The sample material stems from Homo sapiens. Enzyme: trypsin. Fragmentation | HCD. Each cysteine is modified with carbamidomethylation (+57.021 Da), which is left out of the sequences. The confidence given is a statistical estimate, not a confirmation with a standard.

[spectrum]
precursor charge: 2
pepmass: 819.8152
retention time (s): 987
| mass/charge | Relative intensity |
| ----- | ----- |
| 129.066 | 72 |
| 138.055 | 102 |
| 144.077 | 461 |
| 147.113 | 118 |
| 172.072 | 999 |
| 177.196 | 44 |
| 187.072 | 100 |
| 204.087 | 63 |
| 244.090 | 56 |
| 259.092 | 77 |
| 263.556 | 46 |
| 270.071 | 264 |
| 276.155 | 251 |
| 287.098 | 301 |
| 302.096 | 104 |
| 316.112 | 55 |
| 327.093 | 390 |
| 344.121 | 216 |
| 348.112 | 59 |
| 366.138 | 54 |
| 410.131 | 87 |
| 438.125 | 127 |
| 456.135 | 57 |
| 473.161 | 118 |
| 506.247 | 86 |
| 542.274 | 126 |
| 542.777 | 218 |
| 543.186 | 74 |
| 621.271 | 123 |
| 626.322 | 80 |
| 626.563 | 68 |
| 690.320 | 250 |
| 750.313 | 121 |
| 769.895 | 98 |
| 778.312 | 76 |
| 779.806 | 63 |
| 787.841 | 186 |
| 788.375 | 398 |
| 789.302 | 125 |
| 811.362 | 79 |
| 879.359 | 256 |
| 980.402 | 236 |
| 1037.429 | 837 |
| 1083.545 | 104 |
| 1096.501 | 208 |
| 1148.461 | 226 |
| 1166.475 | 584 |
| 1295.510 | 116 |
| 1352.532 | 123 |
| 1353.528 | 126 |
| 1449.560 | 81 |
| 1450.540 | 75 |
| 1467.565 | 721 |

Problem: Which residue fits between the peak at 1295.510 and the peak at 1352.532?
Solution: The step is 57.022; glycine (G) has residue mass 57.021 and matches it.

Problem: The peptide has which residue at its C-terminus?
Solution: K, that is, lysine.

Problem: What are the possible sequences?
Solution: [+43.0058]-QDGEEGTEEDTEEK
Confidence: 99%

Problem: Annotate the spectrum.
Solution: {"144.077": "a1", "147.113": "y1", "172.072": "b1", "187.072": "int(GE)", "259.092": "int(EE)", "270.071": "b2-NH3", "276.155": "y2", "287.098": "b2", "302.096": "int(DGE)", "316.112": "int(GEE)", "327.093": "b3-NH3", "344.121": "b3", "456.135": "b4-NH3", "473.161": "b4", "506.247": "y4", "621.271": "y5", "750.313": "y6", "879.359": "y7", "980.402": "y8", "1037.429": "y9", "1148.461": "y10-H2O", "1166.475": "y10", "1295.510": "y11", "1352.532": "y12", "1353.528": "y12 M+1", "1449.560": "y13-H2O", "1450.540": "y13-NH3", "1467.565": "y13"}